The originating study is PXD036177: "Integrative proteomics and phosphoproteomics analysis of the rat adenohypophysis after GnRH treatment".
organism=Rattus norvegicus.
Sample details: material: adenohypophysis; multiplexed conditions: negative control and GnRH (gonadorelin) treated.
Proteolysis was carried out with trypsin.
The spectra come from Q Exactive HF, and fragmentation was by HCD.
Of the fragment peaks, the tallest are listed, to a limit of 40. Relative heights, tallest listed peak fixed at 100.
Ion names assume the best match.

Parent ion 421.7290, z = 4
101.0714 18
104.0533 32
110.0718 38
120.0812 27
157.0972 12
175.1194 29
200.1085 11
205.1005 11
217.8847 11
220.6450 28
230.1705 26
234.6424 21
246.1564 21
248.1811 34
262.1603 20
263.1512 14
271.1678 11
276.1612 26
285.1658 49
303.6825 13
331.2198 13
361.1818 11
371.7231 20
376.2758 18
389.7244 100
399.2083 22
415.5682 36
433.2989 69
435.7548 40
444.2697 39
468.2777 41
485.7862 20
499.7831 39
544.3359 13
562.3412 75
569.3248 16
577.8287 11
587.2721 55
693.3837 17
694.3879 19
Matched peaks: imm. Q = 101.0714, imm. M = 104.0533, imm. H = 110.0718, y(1) = 175.1194, y(3)++ = 200.1085, tag ion = 230.1705, b(5)++ = 371.7231, y(3) = 399.2083, b(6)++ = 435.7548, b(7)++ = 499.7831, b(9)++ = 577.8287, y(5) = 587.2721
Peptide candidates:
#1 (tmt)-RLEGGQQVGMHSR: confident, 99%
Formula: C66[13C]4H119N24[15N]O21S; Monoisotopic mass: 1682.8838 Da; Share of listed intensity explained: 30%; Bond coverage: 7 of 12; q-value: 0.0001; Source protein: Serine/threonine-protein kinase Nek9 (Nek9, A0A8I6AQL7); Protein positions: 930-942; Protein's organism: Rattus norvegicus; Stretches of unproven order: R1-G5, H11-S12